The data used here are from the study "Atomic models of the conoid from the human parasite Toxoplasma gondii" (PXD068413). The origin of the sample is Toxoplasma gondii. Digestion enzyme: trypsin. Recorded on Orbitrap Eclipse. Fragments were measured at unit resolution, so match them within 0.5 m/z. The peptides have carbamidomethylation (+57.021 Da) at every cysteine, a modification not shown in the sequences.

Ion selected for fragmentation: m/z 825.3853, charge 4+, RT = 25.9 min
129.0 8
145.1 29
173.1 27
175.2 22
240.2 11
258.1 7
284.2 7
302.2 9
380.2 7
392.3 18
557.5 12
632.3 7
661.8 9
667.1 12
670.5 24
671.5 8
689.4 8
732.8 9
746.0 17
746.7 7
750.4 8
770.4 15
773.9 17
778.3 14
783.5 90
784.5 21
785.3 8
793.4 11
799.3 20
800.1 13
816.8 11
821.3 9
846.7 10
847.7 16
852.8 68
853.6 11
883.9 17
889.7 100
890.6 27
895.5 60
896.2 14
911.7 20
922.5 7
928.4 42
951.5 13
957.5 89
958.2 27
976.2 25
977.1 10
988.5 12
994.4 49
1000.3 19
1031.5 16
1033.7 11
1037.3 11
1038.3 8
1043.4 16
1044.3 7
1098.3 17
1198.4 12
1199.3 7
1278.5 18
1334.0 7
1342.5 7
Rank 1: TAEQSVQCSLEDEKKPEPETNDTHRVDR
Probability correct: 99%
Modified residues: only the fixed ones
Share of listed intensity explained: 55%
Bond coverage: 17 of 27
Species: Toxoplasma gondii
Matched peaks: a2 = 145.1 | b2 = 173.1 | y1 = 175.2 | b3-H2O = 284.2 | b3 = 302.2 | y6++ = 392.3 | y9++ = 557.5 | y11++ = 670.5 | y17+++ = 689.4 | y19+++ = 770.4 | y6 = 783.5 | y6 iso1 = 784.5 | y20+++ = 799.3 | p-H2O++++ = 821.3 | y14++ = 847.7 | y21+++ = 852.8 | y22+++ = 895.5 | y15++ = 911.7 | y23+++ = 928.4 | y24+++ = 957.5 | y16++ = 976.2 | y17++ = 1033.7 | y18++ = 1098.3 | y20++ = 1198.4 | y21++ = 1278.5 | y22++ = 1342.5